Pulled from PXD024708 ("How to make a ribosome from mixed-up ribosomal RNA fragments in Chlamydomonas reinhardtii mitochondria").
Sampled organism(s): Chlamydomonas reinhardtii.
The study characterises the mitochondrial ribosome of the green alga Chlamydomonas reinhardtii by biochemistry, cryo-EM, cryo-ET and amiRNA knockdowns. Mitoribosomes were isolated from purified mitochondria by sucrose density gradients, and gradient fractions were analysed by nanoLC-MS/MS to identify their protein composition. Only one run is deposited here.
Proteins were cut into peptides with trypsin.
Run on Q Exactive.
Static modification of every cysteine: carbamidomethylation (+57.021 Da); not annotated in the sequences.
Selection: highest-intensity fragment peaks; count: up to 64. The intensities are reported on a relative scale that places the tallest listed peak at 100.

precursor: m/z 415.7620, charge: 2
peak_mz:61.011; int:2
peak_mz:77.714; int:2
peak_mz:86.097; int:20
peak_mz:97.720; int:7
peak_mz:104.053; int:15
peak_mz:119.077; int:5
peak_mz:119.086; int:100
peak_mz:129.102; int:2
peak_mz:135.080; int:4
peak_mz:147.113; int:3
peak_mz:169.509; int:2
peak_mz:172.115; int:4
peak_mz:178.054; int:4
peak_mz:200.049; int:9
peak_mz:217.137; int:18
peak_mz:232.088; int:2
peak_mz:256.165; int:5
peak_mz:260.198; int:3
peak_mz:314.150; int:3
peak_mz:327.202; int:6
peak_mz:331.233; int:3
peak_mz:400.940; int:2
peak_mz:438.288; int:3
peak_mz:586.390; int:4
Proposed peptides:
  MLAALALK | confident
Modifications: none
Calculated monoisotopic mass: 829.5095 Da
Bond coverage: 4 of 7
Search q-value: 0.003
Species: Chlamydomonas reinhardtii
Measured neutral mass: 829.509 Da
Order taken from the database: M1-L2, A3-L5
Labelled peaks:
147.11 y1
260.20 y2
331.23 y3
586.39 y6
129.10 y1-H2O
217.14 a2
256.17 int LAA
327.20 int AALA
86.10 Imm-L/I
104.05 Imm-M